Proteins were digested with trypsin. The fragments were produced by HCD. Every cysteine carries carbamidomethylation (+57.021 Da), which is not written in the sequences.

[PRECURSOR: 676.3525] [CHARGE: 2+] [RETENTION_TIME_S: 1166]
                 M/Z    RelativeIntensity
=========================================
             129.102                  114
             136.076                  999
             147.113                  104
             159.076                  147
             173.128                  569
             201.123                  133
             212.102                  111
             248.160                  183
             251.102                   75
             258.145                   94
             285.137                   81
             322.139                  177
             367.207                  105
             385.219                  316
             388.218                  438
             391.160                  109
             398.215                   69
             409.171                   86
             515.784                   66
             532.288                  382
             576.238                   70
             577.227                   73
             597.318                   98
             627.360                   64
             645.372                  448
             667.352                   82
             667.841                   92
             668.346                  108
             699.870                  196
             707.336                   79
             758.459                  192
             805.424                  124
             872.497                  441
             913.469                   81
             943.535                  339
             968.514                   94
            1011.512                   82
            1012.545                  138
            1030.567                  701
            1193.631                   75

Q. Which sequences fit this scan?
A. TGYSANIIFHTK
Confidence: confident, 99%
Close rivals: none found

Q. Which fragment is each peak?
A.
y1-H2O	129.102
imm Y	136.076
y1	147.113
b2	159.076
y2	248.160
internal-YS	251.102
b3	322.139
y3-H2O	367.207
y3	385.219
b4-H2O	391.160
internal-IFH	398.215
b4	409.171
y9²⁺	515.784
y4	532.288
b6-H2O	576.238
b6-NH3	577.227
y10²⁺	597.318
y5-H2O	627.360
y5	645.372
precursor-H2O²⁺	667.352
precursor-NH3²⁺	667.841
precursor-NH3²⁺ iso1	668.346
b7	707.336
y6	758.459
y7	872.497
y8	943.535
y9	1030.567
y10	1193.631

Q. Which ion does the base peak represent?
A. The peak at m/z 136.076 comes from imm Y, that is, the immonium ion of tyrosine.